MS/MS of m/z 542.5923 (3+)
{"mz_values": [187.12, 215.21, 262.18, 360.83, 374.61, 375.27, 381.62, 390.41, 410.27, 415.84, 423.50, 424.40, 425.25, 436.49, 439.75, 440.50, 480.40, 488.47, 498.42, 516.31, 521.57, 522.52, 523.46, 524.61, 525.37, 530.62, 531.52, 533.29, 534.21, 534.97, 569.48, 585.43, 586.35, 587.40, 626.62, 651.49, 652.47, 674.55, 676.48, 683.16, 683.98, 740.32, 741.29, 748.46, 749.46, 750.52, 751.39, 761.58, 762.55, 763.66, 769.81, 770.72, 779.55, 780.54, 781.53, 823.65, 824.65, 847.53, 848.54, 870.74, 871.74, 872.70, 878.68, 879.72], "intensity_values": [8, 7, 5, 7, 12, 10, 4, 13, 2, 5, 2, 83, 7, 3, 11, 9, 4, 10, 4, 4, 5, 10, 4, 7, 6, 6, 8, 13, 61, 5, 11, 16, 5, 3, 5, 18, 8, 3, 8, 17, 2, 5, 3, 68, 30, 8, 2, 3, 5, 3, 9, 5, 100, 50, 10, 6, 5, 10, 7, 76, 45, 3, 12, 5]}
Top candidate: HFGENYVQEFIDK
Confidence: 0.99
Mods: none; Calculated mass: 1624.7522 Da; Explained intensity: 57%; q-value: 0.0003; Protein match: Pyridoxal phosphate homeostasis protein (SELMODRAFT_106172, D8S1G2); Species: Selaginella moellendorffii; Order not fixed by the main ion series: H1-N5, F10-I11, D12-K13
Peak identities: b6++ 374.61; y6++ 390.41; b7++ 424.40; y7++ 439.75; b8++ 488.47; y8++ 521.57; y4 522.52; y4 isotope 523.46; y9-H2O++ 569.48; b5 585.43; b5 isotope 586.35; y5 651.49; y5 isotope 652.47; b11++ 683.16; b6 748.46; b6 isotope 749.46; y6-NH3 762.55; y6-NH3 isotope 763.66; y6 779.55; y6 isotope 780.54; b7 847.53; b7 isotope 848.54; y7 878.68; y7 isotope 879.72

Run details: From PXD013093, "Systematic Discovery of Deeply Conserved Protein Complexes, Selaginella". Sample source (organism): Selaginella moellendorffii. Recorded for this sample: run type: fraction series; material: green tissue; extract: native protein extract, size exclusion chromatography; fraction: SEC fraction 30. The proteins were cleaved with trypsin. Source instrument: Orbitrap Fusion Lumos. Fragment m/z values are accurate only to about 0.5.